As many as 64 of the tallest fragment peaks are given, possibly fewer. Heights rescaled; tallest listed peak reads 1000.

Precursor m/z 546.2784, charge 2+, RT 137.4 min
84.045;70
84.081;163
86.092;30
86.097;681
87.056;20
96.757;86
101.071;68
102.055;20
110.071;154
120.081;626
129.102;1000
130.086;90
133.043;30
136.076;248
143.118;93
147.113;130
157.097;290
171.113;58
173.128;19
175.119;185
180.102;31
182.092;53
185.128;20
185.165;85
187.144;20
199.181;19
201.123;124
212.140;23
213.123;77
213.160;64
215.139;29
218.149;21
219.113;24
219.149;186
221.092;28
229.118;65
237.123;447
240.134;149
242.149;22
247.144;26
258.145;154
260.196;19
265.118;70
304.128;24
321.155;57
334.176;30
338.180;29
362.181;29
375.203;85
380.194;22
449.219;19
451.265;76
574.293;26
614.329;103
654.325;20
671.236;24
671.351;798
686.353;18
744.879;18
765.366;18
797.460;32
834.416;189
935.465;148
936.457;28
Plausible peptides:
1. GVTYGYLYR, probability 99%
Modified residues: none
Chemical formula: C52H74N12O14
Theoretical neutral mass: 1090.5447 Da
Intensity explained: 64%
Cleavages seen: 7 of 8
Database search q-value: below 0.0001
Source protein: Large ribosomal subunit protein uL6 (TRIADDRAFT_63412, B3S9U4)
Observed mass: 1090.542 Da
Order taken from the database: G1-V2
Matched peaks:
Imm-L/I: 86.097
a(2): 129.102
Imm-Y: 136.076
b(2): 157.097
VT-CO internal: 173.128
y(1): 175.119
VT internal: 201.123
YG internal: 221.092
TY-CO internal: 237.123
b(3)-H2O: 240.134
b(3): 258.145
TY internal: 265.118
y(2)-NH3: 321.155
GYL internal: 334.176
y(2): 338.180
y(3): 451.265
y(4): 614.329
y(5)-NH3: 654.325
y(5): 671.351
y(6): 834.416
y(7): 935.465

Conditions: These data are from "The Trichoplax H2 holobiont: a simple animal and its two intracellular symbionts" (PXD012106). Organism(s): Trichoplax sp. H2. Sample details: material: whole animals. The peptides result from digestion with trypsin. Recorded with HCD fragmentation (instrument: Q Exactive).